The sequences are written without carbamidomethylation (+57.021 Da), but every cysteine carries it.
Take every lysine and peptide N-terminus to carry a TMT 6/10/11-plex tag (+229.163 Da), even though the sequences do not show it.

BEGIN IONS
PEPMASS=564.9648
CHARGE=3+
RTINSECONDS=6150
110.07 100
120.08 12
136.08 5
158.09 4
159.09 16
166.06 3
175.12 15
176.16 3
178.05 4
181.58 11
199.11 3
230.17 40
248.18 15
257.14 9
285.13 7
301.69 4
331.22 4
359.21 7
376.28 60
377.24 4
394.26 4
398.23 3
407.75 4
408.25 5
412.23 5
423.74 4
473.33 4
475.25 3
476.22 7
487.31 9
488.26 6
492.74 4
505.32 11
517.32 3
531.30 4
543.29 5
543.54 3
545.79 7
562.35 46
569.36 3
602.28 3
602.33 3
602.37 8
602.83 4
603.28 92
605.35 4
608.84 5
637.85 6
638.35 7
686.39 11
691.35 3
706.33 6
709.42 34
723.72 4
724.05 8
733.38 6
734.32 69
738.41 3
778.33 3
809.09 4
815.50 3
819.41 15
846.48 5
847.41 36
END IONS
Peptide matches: {"EEDMIHFWK": 0.99}
Molecular formula: C73[13C]8H119N15[15N]2O20S | Calculated mass: 1691.8747 Da | Share of listed intensity explained: 71% | Species: Mus musculus | Precursor neutral mass: 1691.873 Da
Ion assignments: immonium H 110.07 | b3 603.28 | b4 734.32 | y1 376.28 | y2 562.35 | intact tag 230.17 | b5 847.41 | y3 709.42 | immonium W 159.09 | a5 819.41 | immonium F 120.08 | internal-HF-CO 257.14 | internal-HF 285.13 | b1 359.21 | a4 706.33 | b2 488.26 | y4 846.48 | y4²⁺ 423.74 | a1 331.22 | b6²⁺ 492.74

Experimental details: Species sampled: Mus musculus. Recorded for this sample: strain: C57BL/6J background; material: hippocampus; time: postnatal day 20; extract: total proteome (phospho-enrichment flow-through), high-pH reversed-phase fraction; tmt mix: 5 control and 5 Ndr1/2 double knockout hippocampi; fraction: high-pH fraction 4. The protease used was trypsin. MS instrument: Orbitrap Eclipse | fragmentation: HCD.